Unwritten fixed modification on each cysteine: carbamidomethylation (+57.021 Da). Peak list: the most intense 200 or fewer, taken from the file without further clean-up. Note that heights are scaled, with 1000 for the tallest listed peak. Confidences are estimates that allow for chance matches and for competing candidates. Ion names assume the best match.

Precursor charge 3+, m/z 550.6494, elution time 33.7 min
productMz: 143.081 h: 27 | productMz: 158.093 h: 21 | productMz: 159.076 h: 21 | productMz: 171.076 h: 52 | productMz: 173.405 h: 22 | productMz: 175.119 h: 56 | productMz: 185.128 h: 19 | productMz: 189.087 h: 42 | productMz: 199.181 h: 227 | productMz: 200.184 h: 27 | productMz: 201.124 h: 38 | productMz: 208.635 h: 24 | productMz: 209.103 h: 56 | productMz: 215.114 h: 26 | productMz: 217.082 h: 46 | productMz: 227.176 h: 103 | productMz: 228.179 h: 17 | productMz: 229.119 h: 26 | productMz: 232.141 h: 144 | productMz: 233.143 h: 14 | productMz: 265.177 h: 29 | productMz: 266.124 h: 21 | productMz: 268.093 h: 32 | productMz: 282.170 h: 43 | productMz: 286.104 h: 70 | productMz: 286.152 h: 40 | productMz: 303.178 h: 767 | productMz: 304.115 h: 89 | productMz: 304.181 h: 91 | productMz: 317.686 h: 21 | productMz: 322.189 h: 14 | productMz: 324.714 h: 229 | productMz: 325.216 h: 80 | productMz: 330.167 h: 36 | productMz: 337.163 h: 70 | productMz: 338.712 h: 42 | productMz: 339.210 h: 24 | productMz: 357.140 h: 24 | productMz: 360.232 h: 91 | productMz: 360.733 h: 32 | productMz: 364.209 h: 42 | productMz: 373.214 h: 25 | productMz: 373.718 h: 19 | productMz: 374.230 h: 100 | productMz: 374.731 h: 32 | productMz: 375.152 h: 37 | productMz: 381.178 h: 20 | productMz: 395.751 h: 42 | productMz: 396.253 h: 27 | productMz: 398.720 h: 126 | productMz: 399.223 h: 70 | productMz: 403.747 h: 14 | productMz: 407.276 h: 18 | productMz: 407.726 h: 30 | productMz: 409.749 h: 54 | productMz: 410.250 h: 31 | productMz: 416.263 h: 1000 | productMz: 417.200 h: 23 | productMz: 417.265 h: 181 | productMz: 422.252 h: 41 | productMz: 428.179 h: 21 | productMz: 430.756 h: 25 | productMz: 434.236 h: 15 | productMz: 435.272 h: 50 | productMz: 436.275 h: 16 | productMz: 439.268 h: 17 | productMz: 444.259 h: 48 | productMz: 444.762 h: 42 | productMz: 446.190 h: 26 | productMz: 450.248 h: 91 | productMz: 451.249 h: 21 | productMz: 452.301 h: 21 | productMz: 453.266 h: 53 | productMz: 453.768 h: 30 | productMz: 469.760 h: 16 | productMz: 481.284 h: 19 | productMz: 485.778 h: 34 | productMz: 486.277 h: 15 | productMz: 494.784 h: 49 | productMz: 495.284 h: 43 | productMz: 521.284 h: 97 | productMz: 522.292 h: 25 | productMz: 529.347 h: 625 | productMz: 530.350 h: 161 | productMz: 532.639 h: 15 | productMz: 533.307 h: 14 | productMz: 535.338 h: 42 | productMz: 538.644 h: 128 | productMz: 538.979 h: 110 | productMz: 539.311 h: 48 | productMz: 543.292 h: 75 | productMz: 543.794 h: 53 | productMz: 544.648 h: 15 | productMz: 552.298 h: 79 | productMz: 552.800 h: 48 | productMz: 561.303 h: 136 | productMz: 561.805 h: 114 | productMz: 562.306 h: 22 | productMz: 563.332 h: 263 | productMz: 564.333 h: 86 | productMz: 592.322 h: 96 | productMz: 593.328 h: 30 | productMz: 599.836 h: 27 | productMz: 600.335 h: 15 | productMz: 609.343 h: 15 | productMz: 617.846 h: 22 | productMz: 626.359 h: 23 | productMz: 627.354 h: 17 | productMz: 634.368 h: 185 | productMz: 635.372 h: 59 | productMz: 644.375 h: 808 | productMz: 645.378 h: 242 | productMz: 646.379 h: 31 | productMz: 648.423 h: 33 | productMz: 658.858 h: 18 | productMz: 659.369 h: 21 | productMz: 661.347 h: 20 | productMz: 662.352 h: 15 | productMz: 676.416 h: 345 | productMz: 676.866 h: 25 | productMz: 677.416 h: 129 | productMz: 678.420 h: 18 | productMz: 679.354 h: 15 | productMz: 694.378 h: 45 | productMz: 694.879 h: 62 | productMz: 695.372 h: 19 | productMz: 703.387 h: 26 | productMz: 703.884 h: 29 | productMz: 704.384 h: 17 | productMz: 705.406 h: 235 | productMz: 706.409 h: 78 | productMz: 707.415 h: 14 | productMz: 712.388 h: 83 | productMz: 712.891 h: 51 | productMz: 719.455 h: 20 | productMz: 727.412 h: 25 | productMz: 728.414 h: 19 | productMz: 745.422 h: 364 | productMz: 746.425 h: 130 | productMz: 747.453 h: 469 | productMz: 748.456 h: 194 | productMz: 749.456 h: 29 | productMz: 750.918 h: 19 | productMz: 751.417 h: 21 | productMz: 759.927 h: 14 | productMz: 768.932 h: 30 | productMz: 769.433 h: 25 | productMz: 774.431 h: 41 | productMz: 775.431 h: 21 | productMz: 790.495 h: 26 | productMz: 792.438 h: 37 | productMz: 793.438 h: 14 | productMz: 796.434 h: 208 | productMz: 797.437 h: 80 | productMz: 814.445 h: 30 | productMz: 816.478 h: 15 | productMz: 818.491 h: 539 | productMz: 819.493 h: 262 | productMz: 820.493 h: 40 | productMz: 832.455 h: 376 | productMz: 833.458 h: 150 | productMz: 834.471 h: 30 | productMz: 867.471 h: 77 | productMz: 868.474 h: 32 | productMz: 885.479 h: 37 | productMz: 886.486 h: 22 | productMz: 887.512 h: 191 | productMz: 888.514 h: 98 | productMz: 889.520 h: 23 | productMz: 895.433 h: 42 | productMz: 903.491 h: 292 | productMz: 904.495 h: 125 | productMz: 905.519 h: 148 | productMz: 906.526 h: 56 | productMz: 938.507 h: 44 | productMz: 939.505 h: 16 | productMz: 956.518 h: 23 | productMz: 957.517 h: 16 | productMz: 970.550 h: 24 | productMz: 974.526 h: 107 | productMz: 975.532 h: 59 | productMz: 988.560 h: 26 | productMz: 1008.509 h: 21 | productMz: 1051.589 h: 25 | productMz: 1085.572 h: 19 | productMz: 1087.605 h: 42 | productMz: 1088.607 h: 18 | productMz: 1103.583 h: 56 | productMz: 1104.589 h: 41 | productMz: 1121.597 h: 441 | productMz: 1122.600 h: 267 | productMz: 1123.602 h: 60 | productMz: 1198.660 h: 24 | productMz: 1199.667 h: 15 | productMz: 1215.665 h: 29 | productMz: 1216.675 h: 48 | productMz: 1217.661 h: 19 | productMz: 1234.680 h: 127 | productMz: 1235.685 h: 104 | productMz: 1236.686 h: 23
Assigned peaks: 175.12: y1, 232.14: y2, 303.18: y3, 416.26: y4, 208.64: y4 2+, 529.35: y5, 265.18: y5 2+, 644.38: y6, 745.42: y7, 373.21: y7 2+, 832.46: y8, 903.49: y9, 974.53: y10, 1087.61: y11, 1215.67: y12, 676.87: y13 2+, 712.39: y14 2+, 768.93: y15 2+, 227.18: b2, 435.27: b4, 563.33: b5, 282.17: b5 2+, 676.42: b6, 338.71: b6 2+, 747.45: b7, 374.23: b7 2+, 818.49: b8, 409.75: b8 2+, 905.52: b9, 453.27: b9 2+, 1121.60: b11, 561.30: b11 2+, 1234.68: b12, 617.85: b12 2+, 158.09: y1-NH3, 215.11: y2-NH3, 286.15: y3-NH3, 626.36: y6-H2O, 627.35: y6-NH3, 727.41: y7-H2O, 364.21: y7-H2O 2+, 814.45: y8-H2O, 407.73: y8-H2O 2+, 885.48: y9-H2O, 956.52: y10-H2O, 703.39: y14-H2O 2+, 759.93: y15-H2O 2+, 887.51: b9-H2O, 444.26: b9-H2O 2+, 988.56: b10-H2O, 494.78: b10-H2O 2+, 1103.58: b11-H2O, 552.30: b11-H2O 2+, 1216.68: b12-H2O, 1217.66: b12-NH3, 199.18: a2, 407.28: a4, 535.34: a5, 648.42: a6, 719.46: a7, 790.50: a8, 544.65: prec-H2O 3+, 143.08: int(AA), 159.08: int(AS), 171.08: int(ST-H2O), 185.13: int(IA), 189.09: int(ST), 201.12: int(DL-CO), 209.10: int(AH), 217.08: int(TD), 229.12: int(DL), 266.12: int(HQ), 286.10: int(STD-H2O), 304.12: int(STD), 322.19: int(IAH), 330.17: int(TDL), 337.16: int(AHQ), 375.15: int(ASTD), 417.20: int(STDL), 450.25: int(IAHQ), 200.18: a2 13C, 228.18: b2 13C, 233.14: y2 13C, 304.18: y3 13C, 339.21: b6 2+ 13C, 373.72: y7 2+ 13C, 374.73: b7 2+ 13C, 410.25: b8 2+ 13C, 417.27: y4 13C, 436.28: b4 13C, 444.76: b9-H2O 2+ 13C, 451.25: int(IAHQ) 13C, 453.77: b9 2+ 13C, 495.28: b10-H2O 2+ 13C, 530.35: y5 13C, 552.80: b11-H2O 2+ 13C, 561.81: b11 2+ 13C, 562.31: b11 2+ 13C2, 564.33: b5 13C, 645.38: y6 13C, 646.38: y6 13C2, 677.42: b6 13C, 678.42: b6 13C2, 703.88: y14-H2O 2+ 13C, 704.38: y14-H2O 2+ 13C2, 712.89: y14 2+ 13C, 728.41: y7-H2O 13C, 746.43: y7 13C, 748.46: b7 13C, 749.46: b7 13C2, 769.43: y15 2+ 13C, 819.49: b8 13C, 820.49: b8 13C2, 833.46: y8 13C, 886.49: y9-H2O 13C, 888.51: b9-H2O 13C, 889.52: b9-H2O 13C2, 904.50: y9 13C, 906.53: b9 13C, 957.52: y10-H2O 13C, 975.53: y10 13C, 1088.61: y11 13C, 1104.59: b11-H2O 13C, 1122.60: b11 13C, 1123.60: b11 13C2, 1235.69: b12 13C, 1236.69: b12 13C2
Rank 1: IIAHQIAASTDLIAGR
ID confidence: 99%
Molecular formula: C72H124N22O22
Theoretical neutral mass: 1648.9261 Da
Precursor error: +0.2 ppm
Explained intensity: 79%
Cleavages seen: 15 of 15
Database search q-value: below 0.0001
Source protein: DUF5666 domain-containing protein (FEAC_27730, A0A0D8FQR7)
Taxon: Ferrimicrobium acidiphilum
Precursor neutral mass: 1648.926 Da

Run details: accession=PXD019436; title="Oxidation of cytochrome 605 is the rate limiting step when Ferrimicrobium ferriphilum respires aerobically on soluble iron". The biological source of the sample is Ferrimicrobium acidiphilum DSM 19497. The sample: strain: DSM 19497; material: cells. Protease used: trypsin. The peptide ions were fragmented by HCD; the mass spectrometer was Orbitrap Fusion.